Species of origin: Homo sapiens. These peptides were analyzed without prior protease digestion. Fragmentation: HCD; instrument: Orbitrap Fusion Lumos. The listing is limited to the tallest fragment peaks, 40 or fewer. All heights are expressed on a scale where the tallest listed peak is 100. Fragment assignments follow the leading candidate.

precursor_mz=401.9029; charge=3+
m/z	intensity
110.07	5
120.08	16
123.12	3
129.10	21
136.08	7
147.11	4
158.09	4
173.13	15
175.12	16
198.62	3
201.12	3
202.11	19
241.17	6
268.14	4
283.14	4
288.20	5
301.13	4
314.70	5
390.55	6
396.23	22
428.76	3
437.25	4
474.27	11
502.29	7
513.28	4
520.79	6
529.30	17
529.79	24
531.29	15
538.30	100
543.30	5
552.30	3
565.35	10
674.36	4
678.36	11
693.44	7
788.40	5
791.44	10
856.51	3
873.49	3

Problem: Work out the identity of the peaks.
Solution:
mz,ion
175.12,y1 +R
288.20,y2 +L
531.29,y4 +EN
678.36,y5 +F
791.44,y6 +L
396.23,y6(2+)
474.27,y7(2+) +R
538.30,y8(2+) +Q
158.09,y1-NH3
513.28,y4-H2O
529.30,y8-H2O(2+)
529.79,y8-NH3(2+)
120.08,b2-H2O(2+)
198.62,b3-NH3(2+)

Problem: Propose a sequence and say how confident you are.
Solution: KQRLFENLR
Reliability: 99%